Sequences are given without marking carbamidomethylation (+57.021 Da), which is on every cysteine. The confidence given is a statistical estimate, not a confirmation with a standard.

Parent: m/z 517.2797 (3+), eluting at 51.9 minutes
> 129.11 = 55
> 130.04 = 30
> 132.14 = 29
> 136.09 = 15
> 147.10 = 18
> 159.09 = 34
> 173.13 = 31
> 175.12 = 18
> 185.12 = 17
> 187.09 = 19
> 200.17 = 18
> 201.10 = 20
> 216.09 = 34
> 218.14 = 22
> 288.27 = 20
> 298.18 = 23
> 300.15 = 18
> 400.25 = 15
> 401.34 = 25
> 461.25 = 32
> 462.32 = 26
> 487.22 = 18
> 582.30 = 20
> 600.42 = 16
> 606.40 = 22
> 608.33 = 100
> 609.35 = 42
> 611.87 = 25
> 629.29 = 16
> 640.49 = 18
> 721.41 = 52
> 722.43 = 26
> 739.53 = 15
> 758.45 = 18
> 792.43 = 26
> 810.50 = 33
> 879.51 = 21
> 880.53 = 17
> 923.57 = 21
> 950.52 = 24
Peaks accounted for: 147.10 = y1 | 218.14 = y2 | 461.25 = y4 | 608.33 = y5 | 721.41 = y6 | 792.43 = y7 | 879.51 = y8 | 950.52 = y9 | 159.09 = b2 | 400.25 = b4 | 487.22 = b5 | 600.42 = b6 | 758.45 = b8 | 129.11 = y1-H2O | 200.17 = y2-H2O | 201.10 = y2-NH3 | 582.30 = b6-H2O | 609.35 = y5+i | 722.43 = y6+i
Ranking:
1. ASLQSIASALFNEAK 0.99
Monoisotopic mass: 1548.8148 Da
Precursor mass error: +1.6 ppm
Intensity explained: 55%
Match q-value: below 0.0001
Protein's organism: Nitrosopumilus maritimus
Neutral mass: 1548.817 Da
Order not fixed by the main ion series: A1-S2, L3-Q4, N12-E13

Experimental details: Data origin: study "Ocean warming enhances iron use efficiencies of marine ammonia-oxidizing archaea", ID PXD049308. Organism(s): Nitrosopumilus maritimus SCM1. The study asks how growth temperature and iron availability interact to shape iron requirements and iron use efficiency in the marine ammonia-oxidizing archaeon Nitrosopumilus maritimus SCM1. Cultures were grown at 23, 27 and 32 °C under low-iron (250 nM) and high-iron (1.25 µM) conditions, and whole-cell proteomes were compared. Conditions of this sample: strain: SCM1; material: whole cells; medium: trace metal clean medium with 1 mM ammonia. The proteins had been digested by trypsin. Acquisition was done on Orbitrap Fusion. Fragments were measured at unit resolution, so match them within 0.5 m/z.